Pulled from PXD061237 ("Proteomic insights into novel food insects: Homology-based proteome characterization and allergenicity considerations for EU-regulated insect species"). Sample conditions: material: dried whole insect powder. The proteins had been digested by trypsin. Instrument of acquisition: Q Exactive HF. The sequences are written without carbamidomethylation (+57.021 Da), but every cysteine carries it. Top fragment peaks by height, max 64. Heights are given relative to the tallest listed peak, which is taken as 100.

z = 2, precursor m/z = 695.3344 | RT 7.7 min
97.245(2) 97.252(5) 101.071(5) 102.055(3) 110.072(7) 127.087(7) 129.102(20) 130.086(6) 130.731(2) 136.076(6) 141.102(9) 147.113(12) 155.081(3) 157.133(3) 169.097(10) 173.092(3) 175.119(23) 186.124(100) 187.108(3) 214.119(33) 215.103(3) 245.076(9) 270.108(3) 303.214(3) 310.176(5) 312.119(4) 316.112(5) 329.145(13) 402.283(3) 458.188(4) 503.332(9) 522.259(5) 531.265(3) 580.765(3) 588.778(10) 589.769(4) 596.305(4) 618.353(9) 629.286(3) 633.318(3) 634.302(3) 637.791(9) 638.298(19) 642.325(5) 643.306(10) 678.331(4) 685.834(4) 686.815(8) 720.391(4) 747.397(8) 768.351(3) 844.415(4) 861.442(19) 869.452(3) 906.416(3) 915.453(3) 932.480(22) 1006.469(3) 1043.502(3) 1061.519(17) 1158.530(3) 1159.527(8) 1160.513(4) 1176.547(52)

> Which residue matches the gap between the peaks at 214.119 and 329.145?
It works out to 115.026, which fits aspartate (D) (residue mass 115.027).

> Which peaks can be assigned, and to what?
- immonium E, 102.055
- y1, 175.119
- a2, 186.124
- int VD-CO, 187.108
- b2, 214.119
- int VD, 215.103
- int DE, 245.076
- y2, 303.214
- b3-NH3, 312.119
- int DEA, 316.112
- b3, 329.145
- y3, 402.283
- b4, 458.188
- y4, 503.332
- y9-H2O^2, 522.259
- y9^2, 531.265
- y10^2, 588.778
- y5, 618.353
- p-NH3^2, 686.815
- y6, 747.397
- y7-NH3, 844.415
- y7, 861.442
- y8-NH3, 915.453
- y8, 932.480
- y9-H2O, 1043.502
- y9, 1061.519
- y10-H2O, 1158.530
- y10-NH3, 1159.527
- y10, 1176.547

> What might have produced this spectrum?
NVDEANEDTVKR
Est. probability: 99%
Other possibilities: none

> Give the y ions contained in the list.
y1, y2, y3, y4, y5, y6, y7, y8, y9 and y10.

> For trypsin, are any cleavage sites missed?
The peptide has 1, after K11.